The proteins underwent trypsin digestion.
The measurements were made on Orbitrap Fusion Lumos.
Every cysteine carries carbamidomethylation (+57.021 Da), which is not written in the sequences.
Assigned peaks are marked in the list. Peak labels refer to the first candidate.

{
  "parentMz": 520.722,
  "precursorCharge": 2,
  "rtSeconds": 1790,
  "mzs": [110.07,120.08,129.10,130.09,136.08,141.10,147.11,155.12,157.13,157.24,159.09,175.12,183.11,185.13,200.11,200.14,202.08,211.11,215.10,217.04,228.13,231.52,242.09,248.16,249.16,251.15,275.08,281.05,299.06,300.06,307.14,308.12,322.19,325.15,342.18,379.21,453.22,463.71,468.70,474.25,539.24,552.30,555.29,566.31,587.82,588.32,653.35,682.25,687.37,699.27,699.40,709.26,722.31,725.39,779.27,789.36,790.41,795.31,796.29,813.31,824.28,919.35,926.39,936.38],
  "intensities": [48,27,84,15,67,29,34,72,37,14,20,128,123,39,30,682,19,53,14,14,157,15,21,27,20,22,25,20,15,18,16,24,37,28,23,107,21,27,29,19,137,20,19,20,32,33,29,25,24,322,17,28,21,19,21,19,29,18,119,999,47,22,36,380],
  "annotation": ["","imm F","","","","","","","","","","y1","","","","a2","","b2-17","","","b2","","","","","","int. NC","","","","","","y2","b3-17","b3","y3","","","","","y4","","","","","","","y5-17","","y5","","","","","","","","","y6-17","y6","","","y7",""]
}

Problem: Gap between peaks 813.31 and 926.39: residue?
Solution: The interval measures 113.08 and matches leucine or isoleucine (L/I), residue mass 113.08.

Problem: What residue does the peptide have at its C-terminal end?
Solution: R (arginine).

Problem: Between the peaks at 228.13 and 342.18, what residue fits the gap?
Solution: A difference of 114.05 is observed; it matches asparagine (N), residue mass 114.04.

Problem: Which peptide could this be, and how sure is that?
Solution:
1) NLNCCGFR, probability 99%